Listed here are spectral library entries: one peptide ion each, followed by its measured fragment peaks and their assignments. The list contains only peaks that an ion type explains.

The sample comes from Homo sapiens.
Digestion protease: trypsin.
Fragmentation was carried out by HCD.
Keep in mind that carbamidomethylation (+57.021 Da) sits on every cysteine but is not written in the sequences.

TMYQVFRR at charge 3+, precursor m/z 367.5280
101.071 ... 0.12 (imm(Q))
104.053 ... 0.09 (imm(M))
112.087 ... 0.06 (imm(R-NH3))
120.081 ... 0.13 (imm(F))
136.076 ... 0.36 (imm(Y))
175.119 ... 0.24 (y1)
200.139 ... 0.04 (internal QV-CO)
205.101 ... 0.28 (a2)
228.134 ... 0.03 (internal QV)
233.096 ... 0.03 (b2)
289.182 ... 0.03 (y4^2)
292.130 ... 0.11 (internal YQ)
344.700 ... 0.04 (y5-NH3^2)
353.212 ... 0.11 (y5^2)
426.229 ... 0.03 (y6-NH3^2)
434.743 ... 1.00 (y6^2)
461.261 ... 0.08 (y3-NH3)
478.288 ... 0.04 (y3)
500.263 ... 0.36 (y7^2)
560.331 ... 0.13 (y4-NH3)
577.357 ... 0.05 (y4)
688.390 ... 0.07 (y5-NH3)
Confidence in the match: very high